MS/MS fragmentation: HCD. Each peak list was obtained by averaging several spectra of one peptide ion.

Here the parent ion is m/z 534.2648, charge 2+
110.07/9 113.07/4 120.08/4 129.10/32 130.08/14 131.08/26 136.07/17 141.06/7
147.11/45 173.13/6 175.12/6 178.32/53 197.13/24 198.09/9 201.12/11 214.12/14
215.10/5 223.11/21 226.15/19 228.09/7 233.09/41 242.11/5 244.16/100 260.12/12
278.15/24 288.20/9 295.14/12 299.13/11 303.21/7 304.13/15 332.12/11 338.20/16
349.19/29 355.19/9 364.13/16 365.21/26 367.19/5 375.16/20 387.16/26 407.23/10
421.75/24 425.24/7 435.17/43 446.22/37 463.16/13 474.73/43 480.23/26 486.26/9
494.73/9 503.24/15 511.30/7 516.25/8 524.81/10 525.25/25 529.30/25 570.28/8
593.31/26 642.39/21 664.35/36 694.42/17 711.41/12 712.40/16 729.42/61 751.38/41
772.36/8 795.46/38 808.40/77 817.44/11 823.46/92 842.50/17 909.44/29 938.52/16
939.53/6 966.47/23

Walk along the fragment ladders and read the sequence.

The precursor's neutral mass is 1066.515 Da, given m/z 534.2648 and charge 2+.

The y series goes from the C-terminus, and its starting value is water plus a proton (19.018):
y1 147.11: +128.09 = K
y2 278.15: +131.04 = M
y3 349.19: +71.04 = A
y4 480.23: +131.04 = M
y5 593.31: +113.08 = L/I
y6 664.35: +71.04 = A
y7 751.38: +87.03 = S
y8 808.40: +57.02 = G
y9 909.44: +101.04 = T
y10 966.47: +57.03 = G
Taking the last y ion from MH+ leaves 101.05 = T

So the match is TGTGSALMAMK, and its mass works out to 1066.515 Da. Telling L from I takes more than these masses.

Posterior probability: 99%
Fragment ions:
  129.10 y1-H2O
  130.08 y1-NH3
  131.08 a2
  141.06 b2-H2O
  147.11 y1
  242.11 b3-H2O
  260.12 b3
  278.15 y2
  299.13 b4-H2O
  349.19 y3
  446.22 y9-H2O++
  474.73 y10-H2O++
  480.23 y4
  525.25 precursor-H2O++
  570.28 b7-H2O
  593.31 y5
  664.35 y6
  751.38 y7
  772.36 b9-H2O
  808.40 y8
  909.44 y9
  966.47 y10